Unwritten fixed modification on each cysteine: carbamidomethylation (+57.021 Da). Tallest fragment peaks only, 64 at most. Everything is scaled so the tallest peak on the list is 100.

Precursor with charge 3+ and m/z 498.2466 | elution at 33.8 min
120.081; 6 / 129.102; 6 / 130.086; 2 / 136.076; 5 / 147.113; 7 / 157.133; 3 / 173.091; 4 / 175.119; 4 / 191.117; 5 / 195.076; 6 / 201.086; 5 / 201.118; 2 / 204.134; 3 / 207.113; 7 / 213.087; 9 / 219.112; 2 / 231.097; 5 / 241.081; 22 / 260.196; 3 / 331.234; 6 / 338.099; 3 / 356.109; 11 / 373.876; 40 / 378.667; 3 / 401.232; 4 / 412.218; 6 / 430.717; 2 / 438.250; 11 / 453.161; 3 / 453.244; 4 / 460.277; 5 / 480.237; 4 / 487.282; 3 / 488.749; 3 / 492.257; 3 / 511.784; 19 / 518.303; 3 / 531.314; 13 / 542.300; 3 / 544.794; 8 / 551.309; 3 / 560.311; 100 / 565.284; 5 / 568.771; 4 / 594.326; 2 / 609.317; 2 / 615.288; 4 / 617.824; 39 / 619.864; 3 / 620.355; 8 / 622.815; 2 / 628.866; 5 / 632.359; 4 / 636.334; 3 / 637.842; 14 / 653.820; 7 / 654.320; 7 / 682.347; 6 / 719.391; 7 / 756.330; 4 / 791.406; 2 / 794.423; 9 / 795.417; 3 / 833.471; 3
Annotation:
y1	147.113
y2	260.196
y3	331.234
y4	460.277
y5	531.314
y6	632.359
y7	719.391
y8²⁺	438.250
y9²⁺	511.784
y10²⁺	560.311
y10³⁺	373.876
y11²⁺	617.824
y11³⁺	412.218
y12²⁺	682.347
y1-H2O	129.102
y1-NH3	130.086
y10-H2O²⁺	551.309
y11-NH3²⁺	609.317
b2-H2O	241.081
b3-H2O	356.109
b4-H2O	453.161
b6-H2O	756.330
b6-H2O²⁺	378.667
a2	231.097
internal TA	173.091
internal AE	201.086
internal DP	213.087
internal PFR	401.232
internal FRST	492.257
immonium F	120.081
Putative peptide: EEDPFRSTAEALK
Match probability: 99%
Modified residues: none | Molecular formula: C64H101N17O24 | Error: -1.7 ppm | Cleavages seen: 12 of 12 | Measured neutral mass: 1491.718 Da | Residues the ladder does not order: none

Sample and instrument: Sample conditions: run type: standard. Fragment ions were generated by HCD. Source: synthetic peptides.